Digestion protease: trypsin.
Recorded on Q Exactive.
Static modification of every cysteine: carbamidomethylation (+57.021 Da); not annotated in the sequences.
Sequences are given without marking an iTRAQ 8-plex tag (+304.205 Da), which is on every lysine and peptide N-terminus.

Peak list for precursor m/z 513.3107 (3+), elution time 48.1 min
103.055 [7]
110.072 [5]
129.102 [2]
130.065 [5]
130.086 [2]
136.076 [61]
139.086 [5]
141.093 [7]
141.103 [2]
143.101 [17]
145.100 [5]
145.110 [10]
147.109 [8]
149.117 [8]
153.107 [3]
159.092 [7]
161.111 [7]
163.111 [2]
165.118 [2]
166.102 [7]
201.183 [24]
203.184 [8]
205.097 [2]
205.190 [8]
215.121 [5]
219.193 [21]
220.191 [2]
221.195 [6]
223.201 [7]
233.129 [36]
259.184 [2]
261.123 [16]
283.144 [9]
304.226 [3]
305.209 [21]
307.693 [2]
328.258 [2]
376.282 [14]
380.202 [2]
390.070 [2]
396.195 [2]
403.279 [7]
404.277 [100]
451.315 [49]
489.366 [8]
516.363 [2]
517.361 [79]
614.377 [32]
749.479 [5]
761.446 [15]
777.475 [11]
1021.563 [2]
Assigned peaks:
ion	m/z
immonium Y	136.08
PY-CO internal	233.13
PY internal	261.12
whole tag	305.21
y2++	307.69
a1	376.28
b1	404.28
y1	451.32
a2	489.37
b2	517.36
y2	614.38
a4	749.48
y3	761.45
b4	777.48
y5	1021.56
Top candidate: VIPYFYK (very likely)
Explained intensity: 67%
Backbone bonds with an ion: 5 of 6
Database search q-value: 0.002
Protein: Glutathione S-transferase omega (A0A5A4CXX0)
Protein's organism: Ctenopharyngodon idella